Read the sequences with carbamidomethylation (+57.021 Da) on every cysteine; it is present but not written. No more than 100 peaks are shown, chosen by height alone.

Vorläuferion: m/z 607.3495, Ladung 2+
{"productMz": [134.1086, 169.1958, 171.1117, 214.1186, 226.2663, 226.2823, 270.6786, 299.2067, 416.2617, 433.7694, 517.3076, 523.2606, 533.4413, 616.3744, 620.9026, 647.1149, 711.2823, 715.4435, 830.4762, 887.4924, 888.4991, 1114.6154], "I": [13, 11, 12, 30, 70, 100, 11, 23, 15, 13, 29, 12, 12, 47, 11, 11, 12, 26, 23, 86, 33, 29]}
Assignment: VGGLGDVVTALGR
Est. probability: 0.99
Other contenders: none in contention
Chemical formula: C52H92N16O17
Error: +1.5 ppm
Matched intensity: 52%
Bond coverage: 8 of 12
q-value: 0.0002
Stretches of unproven order: A10-R13
Labelled peaks: y9 = 887.4924; y6 = 616.3744; y9 isotope = 888.4991; b3 = 214.1186; y5 = 517.3076; y12 = 1114.6154; y7 = 715.4435; y8 = 830.4762; y4 = 416.2617; int GL = 171.1117

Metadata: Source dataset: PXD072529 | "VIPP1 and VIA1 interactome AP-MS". The study's record names Synechocystis sp. PCC 6803 and Chlamydomonas reinhardtii. Sample details: extract: co-immunoprecipitation eluate, in-gel trypsin digest. Protein cleavage by trypsin. Spectra were acquired by HCD fragmentation.